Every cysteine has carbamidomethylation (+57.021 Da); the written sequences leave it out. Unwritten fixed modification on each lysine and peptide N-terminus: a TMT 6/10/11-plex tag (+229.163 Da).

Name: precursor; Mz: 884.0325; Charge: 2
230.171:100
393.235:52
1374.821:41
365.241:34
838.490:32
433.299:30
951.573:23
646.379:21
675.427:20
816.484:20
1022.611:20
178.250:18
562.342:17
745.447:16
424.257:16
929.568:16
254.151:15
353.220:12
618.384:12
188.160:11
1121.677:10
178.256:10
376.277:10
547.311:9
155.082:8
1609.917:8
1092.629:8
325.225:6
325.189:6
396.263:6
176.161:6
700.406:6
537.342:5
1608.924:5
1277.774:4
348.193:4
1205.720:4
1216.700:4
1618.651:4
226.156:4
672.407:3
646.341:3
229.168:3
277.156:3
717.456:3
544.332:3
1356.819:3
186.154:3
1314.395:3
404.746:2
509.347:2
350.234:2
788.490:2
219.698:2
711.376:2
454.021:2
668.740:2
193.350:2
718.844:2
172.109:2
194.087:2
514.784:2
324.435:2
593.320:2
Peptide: YPGVVAIYLEGK
ID confidence: very strong
Not ruled out: -
Modifications: only the fixed ones | Calculated mass: 1766.0384 Da | Precursor error: +6.8 ppm | Intensity explained: 80% | Cleavages seen: 11 of 11 | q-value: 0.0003 | Order not shown by the fragments: none
Ion assignments: 230.171 intact tag, 393.235 b1, 1374.821 y11, 365.241 a1, 838.490 y5, 433.299 y2, 951.573 y6, 646.379 b4, 675.427 y4, 816.484 b6, 1022.611 y7, 562.342 y3, 745.447 b5, 424.257 PGVVA internal, 929.568 b7, 254.151 PGV internal, 353.220 PGVV internal, 618.384 a4, 1121.677 y8, 376.277 y1, 547.311 b3, 155.082 PG internal, 1092.629 b8, 537.342 PGVVAI internal, 1277.774 y10, 348.193 AIY internal, 1205.720 b9, 277.156 IY internal, 717.456 a5, 544.332 y3-H2O, 1356.819 y11-H2O, 788.490 a6

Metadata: The origin of the sample is Desulfitobacterium hafniense DCB-2. Recorded for this sample: strain: DCB-2; material: cells; extract: OFF-Gel peptide fraction; fraction: 07. Proteins were cut into peptides with trypsin. The mass spectrometer used was Orbitrap Fusion Lumos, with HCD as the fragmentation method.